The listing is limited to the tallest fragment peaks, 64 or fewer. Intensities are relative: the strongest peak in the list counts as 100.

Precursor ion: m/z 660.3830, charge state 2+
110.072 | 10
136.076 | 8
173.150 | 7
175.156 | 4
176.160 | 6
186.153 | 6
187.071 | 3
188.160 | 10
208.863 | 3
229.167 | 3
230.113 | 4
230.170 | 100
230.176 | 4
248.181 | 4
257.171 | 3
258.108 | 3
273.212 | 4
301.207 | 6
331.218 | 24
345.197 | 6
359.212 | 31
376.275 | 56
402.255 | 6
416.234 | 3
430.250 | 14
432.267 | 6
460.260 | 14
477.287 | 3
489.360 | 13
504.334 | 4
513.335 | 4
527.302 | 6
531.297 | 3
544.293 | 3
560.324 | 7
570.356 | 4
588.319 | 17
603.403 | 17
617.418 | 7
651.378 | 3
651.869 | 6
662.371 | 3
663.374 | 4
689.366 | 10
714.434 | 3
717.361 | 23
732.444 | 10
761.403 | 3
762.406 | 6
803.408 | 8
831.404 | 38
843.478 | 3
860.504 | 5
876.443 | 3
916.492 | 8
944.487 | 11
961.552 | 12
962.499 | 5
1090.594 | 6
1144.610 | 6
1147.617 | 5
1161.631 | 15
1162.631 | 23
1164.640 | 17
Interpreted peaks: 376.275 y1; 489.360 y2; 603.403 y3; 732.444 y4; 860.504 y5; 961.552 y6; 359.212 b1; 460.260 b2; 588.319 b3; 717.361 b4; 831.404 b5; 944.487 b6; 714.434 y4-H2O; 843.478 y5-NH3; 331.218 a1; 432.267 a2; 560.324 a3; 689.366 a4; 803.408 a5; 916.492 a6; 651.378 prec-H2O(2+); 651.869 prec-NH3(2+); 230.113 internal-TQ; 258.108 internal-QE; 230.170 intact tag
Best candidate: [TMT6plex]-ETQENIK[TMT6plex] 99%
Mods: a TMT 6/10/11-plex tag on the N-terminus and a TMT 6/10/11-plex tag on K7 | Molecular formula: C51[13C]8H100N12[15N]2O19 | Error: +1.2 ppm | Intensity explained: 64% | Backbone bonds with an ion: 6 of 6 | Taxon: Homo sapiens | Neutral mass: 1318.751 Da

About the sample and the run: The origin of the sample is Homo sapiens. Human cells were infected with SARS-CoV-2 and their proteome and translatome were profiled at 2, 6, 10 and 24 hours after infection. Samples were multiplexed with TMT labelling, with a bridge channel of control sample, and the pooled multiplex was fractionated by high-pH reversed-phase chromatography. Experimental condition: run type: fraction series; material: cells; fraction: 2. Digested with trypsin. The spectra come from Q Exactive HF, and fragmentation was by HCD.